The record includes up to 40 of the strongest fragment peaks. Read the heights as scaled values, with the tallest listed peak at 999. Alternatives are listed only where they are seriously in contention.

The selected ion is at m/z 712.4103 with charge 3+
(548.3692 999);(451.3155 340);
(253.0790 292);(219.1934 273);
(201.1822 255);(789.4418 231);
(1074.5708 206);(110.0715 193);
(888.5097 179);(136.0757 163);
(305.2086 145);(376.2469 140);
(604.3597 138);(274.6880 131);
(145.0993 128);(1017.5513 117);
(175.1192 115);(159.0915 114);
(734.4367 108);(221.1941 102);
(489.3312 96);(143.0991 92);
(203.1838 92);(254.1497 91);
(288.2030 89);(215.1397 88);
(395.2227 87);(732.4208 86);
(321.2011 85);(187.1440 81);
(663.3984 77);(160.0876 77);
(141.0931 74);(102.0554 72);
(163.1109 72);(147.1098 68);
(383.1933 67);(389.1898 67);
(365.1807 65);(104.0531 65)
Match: (itraq8)-ALDQGVEGLTLADPK(itraq8) (99%)
Share of listed intensity explained: 52%
Backbone bonds with an ion: 12 of 14
Fragment assignments: 548.3692 -> y2 | 451.3155 -> y1 | 789.4418 -> b5 | 1074.5708 -> b8 | 888.5097 -> b6 | 376.2469 -> b1 | 604.3597 -> b3 | 274.6880 -> y2++ | 1017.5513 -> b7 | 734.4367 -> y4 | 489.3312 -> b2 | 215.1397 -> int LT | 732.4208 -> b4 | 187.1440 -> int LT-CO | 663.3984 -> y3 | 102.0554 -> immonium E

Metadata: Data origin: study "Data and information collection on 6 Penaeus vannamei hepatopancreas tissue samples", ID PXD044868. Sample from Penaeus vannamei. Digestion protease: trypsin. MS/MS acquired on Q Exactive HF.